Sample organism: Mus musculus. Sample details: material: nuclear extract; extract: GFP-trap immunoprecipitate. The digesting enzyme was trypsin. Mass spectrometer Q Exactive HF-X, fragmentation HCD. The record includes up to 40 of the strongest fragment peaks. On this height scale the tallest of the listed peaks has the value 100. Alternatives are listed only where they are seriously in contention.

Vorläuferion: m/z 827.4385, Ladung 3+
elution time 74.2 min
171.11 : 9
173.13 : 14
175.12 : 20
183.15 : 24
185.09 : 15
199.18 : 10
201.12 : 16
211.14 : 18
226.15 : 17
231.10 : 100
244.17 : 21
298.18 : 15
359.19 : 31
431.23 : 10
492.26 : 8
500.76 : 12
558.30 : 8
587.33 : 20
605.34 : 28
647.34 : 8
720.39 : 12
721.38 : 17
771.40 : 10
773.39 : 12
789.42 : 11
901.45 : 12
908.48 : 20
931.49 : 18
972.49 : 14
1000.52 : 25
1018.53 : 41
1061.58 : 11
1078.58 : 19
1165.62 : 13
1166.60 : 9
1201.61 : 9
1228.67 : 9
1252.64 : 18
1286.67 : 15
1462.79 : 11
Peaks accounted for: 231.10 [y2 +PD]; 359.19 [y3 +K]; 720.39 [y6 +FTL]; 908.48 [y8 +TS]; 1078.58 [y10 +GL]; 1165.62 [y11 +S]; 1252.64 [y12 +S]; 1462.79 [y14 +PL]; 211.14 [b2 +LP]; 605.34 [b6]; 789.42 [b8 +PS]; 931.49 [b10 +AA]; 1018.53 [b11 +S]; 558.30 [b12++ +P]; 1228.67 [b13 +L]; 1061.58 [b22++]; 587.33 [b6-H2O]; 771.40 [b8-H2O]; 1000.52 [b11-H2O]; 500.76 [b11-H2O++]; 721.38 [b16-H2O++]; 183.15 [a2]; 171.11 [internal GL]; 173.13 [internal LS-CO]; 185.09 [internal PS]; 201.12 [internal LS]; 226.15 [internal KP]; 298.18 [internal SPL]; 492.26 [internal PHASV]
Match: LPHASVPSAASPLSSGLTSFTLKPD
Confidence: 99%
Alternative assignments: none found
Mods: none | Monoisotopic mass: 2479.2959 Da | Explained intensity: 80% | Cleavages seen: 13 of 24 | Source protein: Sal-like protein 4 (Sall4, Q8BX22) | Measured neutral mass: 2479.294 Da | Termini: one end was not made by the enzyme